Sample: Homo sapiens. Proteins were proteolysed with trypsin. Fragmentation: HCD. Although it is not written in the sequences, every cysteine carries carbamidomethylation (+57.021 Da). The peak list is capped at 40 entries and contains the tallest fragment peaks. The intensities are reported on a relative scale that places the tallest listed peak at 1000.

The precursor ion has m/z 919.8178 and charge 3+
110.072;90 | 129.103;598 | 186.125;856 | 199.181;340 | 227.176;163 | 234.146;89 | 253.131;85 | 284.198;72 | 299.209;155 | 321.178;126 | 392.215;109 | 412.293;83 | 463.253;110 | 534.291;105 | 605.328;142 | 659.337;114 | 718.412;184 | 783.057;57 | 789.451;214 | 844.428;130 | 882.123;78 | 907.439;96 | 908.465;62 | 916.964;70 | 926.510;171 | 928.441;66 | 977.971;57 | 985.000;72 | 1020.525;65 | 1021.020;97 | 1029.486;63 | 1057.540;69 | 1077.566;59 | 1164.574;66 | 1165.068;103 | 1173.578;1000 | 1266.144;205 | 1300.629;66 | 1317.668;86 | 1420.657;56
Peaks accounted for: {"234.146": "y2 +SK", "321.178": "y3 +S", "392.215": "y4 +A", "463.253": "y5 +A", "534.291": "y6 +A", "605.328": "y7 +A", "718.412": "y8 +L", "789.451": "y9 +A", "926.510": "y10 +H", "1317.668": "y13 +PYM", "659.337": "y13 2+", "1173.578": "y21 2+", "1266.144": "y23 2+ +GK", "844.428": "y23 3+", "882.123": "y24 3+ +L", "227.176": "b2 +IL", "284.198": "b3 +G", "412.293": "b4 +K", "985.000": "b16 2+", "1020.525": "b17 2+ +A", "129.103": "y1-H2O", "1164.574": "y21-H2O 2+", "1165.068": "y21-NH3 2+", "199.181": "a2", "186.125": "int(GK)", "299.209": "int(LGK)", "110.072": "H immonium", "1021.020": "b17 2+ isotope"}
Best candidate: ILGKPVMERWETPYMHALAAAASSK
Estimated confidence: near certain, 99%
Next best: none in contention
Molecular formula: C124H197N33O34S2 | Precursor error: +6.3 ppm | Neutral mass: 2756.432 Da